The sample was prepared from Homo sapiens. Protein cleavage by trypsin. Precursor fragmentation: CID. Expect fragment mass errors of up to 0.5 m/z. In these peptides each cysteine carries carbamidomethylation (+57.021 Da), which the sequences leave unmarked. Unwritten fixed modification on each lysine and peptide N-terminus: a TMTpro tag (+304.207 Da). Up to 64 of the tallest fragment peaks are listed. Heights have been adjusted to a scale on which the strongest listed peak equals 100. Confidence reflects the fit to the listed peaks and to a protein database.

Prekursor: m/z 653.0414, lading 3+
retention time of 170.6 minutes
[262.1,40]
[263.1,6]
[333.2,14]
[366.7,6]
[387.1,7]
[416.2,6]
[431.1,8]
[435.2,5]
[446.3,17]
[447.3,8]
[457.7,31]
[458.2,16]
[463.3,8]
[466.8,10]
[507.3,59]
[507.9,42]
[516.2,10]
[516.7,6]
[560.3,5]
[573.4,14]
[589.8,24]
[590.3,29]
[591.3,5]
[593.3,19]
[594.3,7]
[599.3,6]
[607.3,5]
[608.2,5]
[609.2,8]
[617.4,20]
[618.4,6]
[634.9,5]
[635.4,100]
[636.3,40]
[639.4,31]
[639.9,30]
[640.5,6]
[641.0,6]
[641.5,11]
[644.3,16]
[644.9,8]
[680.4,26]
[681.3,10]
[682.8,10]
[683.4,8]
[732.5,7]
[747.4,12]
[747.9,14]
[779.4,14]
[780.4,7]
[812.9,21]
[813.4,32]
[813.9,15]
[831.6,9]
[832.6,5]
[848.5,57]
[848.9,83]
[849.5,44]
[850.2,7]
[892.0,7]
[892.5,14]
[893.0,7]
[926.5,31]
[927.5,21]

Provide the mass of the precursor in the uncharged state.
The expression (m/z − 1.00728) × 3 evaluates to 1956.102 Da.

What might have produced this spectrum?
ATLAAVTVFVSM[Oxidation]IASR
How sure: confident
Competing matches: none in contention

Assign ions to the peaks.
y2 = 262.1, y3 = 333.2, y4 = 446.3, b8-H2O++ = 507.3, b8++ = 516.2, b9++ = 589.8, b3 = 590.3, b3 isotope = 591.3, y5 = 593.3, y5 isotope = 594.3, b10++ = 639.4, y6 = 680.4, y6 isotope = 681.3, b11++ = 682.8, b5 = 732.5, b12-H2O++ = 747.4, y7 = 779.4, y7 isotope = 780.4, b13++ = 813.4, b6 = 831.6, b6 isotope = 832.6, b14++ = 848.9, b15++ = 892.5, y8 = 926.5, y8 isotope = 927.5

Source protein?
Transmembrane protein with metallophosphoesterase domain (TMPPE, Q6ZT21), residues 13 to 28.

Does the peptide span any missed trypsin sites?
No site was missed.